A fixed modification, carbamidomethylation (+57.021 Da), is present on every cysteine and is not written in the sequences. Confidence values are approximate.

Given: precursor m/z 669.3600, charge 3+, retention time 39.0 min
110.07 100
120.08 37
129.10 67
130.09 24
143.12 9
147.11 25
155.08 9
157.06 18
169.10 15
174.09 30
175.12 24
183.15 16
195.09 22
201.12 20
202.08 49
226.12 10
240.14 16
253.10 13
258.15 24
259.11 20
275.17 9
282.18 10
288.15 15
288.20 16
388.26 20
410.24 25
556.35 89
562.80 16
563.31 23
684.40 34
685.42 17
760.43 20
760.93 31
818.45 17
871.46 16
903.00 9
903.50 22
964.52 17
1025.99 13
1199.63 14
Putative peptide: NSGLDARPGFGLQHPALQK - 90%
Mods: none; Error: +4.4 ppm; Explained intensity: 62%; Bonds covered: 7 of 18; Taxon: Homo sapiens
Labelled peaks: y1 (147.11) | y2 (275.17) | y3 (388.26) | y5 (556.35) | y14(2+) (760.43) | y17(2+) (903.00) | b2 (202.08) | b3 (259.11) | y1-18 (129.10) | y1-17 (130.09) | y2-17 (258.15) | a2 (174.09) | internal PG (155.08) | internal PA (169.10) | internal PAL (282.18) | internal PALQ (410.24) | immonium H (110.07) | immonium F (120.08) | y14(2+) isotope (760.93)

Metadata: In terms of species, the sample is from Homo sapiens. MS/MS fragmentation: HCD.